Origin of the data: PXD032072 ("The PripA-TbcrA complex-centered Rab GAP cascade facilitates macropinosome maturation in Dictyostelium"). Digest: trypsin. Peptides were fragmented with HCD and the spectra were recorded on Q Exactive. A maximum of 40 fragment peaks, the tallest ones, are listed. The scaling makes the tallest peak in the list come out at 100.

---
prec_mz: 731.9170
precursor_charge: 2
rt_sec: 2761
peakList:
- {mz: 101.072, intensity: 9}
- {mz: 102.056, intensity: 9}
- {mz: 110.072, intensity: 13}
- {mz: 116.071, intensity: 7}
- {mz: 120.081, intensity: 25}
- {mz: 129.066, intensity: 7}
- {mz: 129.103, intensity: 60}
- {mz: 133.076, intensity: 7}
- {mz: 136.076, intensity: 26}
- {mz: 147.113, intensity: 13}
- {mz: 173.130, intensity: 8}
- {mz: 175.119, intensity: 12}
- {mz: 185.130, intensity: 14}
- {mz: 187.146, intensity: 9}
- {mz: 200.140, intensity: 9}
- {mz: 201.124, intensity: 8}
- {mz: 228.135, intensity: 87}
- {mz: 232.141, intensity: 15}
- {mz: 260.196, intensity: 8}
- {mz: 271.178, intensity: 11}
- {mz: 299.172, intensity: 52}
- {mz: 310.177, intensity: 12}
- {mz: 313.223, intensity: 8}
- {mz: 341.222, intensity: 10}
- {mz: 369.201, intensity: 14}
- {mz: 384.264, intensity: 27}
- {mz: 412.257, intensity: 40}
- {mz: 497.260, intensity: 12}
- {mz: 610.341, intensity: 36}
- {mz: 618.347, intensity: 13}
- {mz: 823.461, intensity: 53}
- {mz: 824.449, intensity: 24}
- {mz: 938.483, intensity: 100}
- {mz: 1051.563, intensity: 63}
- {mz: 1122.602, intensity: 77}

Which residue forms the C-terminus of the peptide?
Arginine, i.e. R.

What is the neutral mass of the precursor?
Multiplying (m/z − 1.00728) by 2 gives a neutral mass of 1461.819 Da.

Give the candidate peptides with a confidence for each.
GGIIAIDNVLQHGR
Est. probability: 99%
Next best: none found

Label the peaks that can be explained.
y8 at 938.483; b3 at 228.135; y10 at 1122.602; y9 at 1051.563; y7 at 823.461; b5 at 412.257; y5 at 610.341; a5 at 384.264; y2 at 232.141; int(IA) at 185.130; y3 at 369.201; y11++ at 618.347; imm H at 110.072; y4 at 497.260; y1 at 175.119; b4 at 341.222; imm Q at 101.072; a3 at 200.140; a4 at 313.223